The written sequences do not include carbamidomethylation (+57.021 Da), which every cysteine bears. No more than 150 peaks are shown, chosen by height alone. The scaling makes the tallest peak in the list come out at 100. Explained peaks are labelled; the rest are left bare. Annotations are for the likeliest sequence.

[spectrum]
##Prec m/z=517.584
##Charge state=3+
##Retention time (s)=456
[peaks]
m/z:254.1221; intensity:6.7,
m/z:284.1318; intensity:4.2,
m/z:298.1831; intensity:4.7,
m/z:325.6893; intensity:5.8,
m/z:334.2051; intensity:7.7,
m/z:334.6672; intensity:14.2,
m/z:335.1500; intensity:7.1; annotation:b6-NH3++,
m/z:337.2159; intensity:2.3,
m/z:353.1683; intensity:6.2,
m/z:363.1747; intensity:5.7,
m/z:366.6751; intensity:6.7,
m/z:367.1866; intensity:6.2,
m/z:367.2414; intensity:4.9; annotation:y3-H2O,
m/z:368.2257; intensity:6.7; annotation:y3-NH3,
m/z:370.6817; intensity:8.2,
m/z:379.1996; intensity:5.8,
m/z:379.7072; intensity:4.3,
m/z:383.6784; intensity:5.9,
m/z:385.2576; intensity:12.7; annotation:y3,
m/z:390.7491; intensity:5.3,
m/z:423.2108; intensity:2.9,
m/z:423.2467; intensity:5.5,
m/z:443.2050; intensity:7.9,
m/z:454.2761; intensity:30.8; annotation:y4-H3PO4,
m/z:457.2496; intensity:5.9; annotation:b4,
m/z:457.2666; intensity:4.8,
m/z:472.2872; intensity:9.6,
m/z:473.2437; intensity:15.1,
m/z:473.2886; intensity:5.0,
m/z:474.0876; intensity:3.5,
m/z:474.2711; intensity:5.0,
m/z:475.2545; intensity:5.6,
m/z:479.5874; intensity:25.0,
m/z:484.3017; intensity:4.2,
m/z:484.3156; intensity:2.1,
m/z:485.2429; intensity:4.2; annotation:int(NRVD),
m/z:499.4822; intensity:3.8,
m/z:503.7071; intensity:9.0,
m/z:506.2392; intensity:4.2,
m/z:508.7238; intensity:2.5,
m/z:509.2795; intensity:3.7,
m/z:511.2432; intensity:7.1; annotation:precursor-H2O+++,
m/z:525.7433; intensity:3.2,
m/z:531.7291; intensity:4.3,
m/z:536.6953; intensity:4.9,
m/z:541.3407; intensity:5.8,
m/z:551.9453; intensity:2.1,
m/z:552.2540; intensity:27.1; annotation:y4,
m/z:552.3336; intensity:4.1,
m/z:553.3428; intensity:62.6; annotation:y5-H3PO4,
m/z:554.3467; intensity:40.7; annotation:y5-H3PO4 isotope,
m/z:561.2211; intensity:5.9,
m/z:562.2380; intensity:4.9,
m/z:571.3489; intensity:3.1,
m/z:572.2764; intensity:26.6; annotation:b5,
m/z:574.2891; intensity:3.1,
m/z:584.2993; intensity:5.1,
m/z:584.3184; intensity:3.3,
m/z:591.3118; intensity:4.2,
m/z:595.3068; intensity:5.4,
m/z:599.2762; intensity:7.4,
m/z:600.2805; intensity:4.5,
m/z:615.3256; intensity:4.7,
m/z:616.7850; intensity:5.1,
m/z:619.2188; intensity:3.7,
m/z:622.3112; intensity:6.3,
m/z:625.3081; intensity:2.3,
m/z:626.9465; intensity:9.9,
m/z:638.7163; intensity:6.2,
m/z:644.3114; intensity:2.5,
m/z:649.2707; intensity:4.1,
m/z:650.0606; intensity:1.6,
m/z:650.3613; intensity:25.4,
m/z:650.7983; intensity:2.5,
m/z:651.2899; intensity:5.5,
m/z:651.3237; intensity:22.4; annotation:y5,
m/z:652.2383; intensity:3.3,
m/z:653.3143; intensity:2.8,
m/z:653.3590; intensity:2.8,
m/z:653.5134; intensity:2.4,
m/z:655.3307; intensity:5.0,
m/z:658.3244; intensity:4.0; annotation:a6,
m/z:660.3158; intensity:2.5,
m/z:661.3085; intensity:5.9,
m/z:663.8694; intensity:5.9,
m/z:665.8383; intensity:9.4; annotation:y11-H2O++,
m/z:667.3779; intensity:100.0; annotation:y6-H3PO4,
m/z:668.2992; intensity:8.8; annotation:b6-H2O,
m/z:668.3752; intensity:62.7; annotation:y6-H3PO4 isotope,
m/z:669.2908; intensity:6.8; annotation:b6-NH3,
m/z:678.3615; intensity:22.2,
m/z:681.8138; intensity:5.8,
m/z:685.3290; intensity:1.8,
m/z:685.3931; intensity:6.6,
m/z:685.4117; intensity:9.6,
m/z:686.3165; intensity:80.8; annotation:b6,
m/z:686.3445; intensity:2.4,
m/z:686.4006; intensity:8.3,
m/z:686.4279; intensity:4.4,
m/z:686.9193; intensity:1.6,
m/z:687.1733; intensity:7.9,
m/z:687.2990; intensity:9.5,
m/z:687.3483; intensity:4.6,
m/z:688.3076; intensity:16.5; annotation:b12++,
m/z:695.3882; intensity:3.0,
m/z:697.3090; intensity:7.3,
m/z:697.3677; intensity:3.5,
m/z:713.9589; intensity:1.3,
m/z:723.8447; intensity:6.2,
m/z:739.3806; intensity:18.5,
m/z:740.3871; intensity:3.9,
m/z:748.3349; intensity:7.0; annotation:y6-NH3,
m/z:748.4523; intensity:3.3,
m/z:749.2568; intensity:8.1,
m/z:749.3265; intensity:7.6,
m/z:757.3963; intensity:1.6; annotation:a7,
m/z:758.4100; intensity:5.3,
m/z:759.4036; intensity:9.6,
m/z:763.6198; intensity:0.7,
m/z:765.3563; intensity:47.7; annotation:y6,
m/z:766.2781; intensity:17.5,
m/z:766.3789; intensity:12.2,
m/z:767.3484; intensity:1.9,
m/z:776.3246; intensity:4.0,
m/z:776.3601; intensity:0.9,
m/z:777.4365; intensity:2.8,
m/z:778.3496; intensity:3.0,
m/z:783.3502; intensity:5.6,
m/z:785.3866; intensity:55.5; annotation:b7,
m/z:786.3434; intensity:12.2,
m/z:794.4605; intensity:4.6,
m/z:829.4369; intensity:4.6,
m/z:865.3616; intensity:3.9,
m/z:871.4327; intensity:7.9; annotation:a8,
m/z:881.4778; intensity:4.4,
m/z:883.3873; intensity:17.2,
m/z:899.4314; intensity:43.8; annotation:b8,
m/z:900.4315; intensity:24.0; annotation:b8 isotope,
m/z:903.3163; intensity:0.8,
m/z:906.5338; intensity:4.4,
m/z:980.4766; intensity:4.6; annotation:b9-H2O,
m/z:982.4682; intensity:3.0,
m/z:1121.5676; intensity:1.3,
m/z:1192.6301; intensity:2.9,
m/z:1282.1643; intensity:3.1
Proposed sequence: SNRVDNVNVS[+79.9663]PLR with an M+1 precursor, confident, 99%
Modifications: phosphorylation on S10
Monoisotopic mass: 1548.7410 Da
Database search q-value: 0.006
Residues the ladder does not order: S1-V4, P11-L12

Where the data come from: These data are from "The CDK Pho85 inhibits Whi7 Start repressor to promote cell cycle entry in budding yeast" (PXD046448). Organism of origin: Saccharomyces cerevisiae. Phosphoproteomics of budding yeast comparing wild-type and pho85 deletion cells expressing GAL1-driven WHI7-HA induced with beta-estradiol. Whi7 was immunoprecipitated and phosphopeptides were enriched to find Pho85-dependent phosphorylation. Sample details: genotype: pho85 deletion; method: TiO2 phospho enrichment, timsTOF Flex ddaPASEF. Digested with trypsin.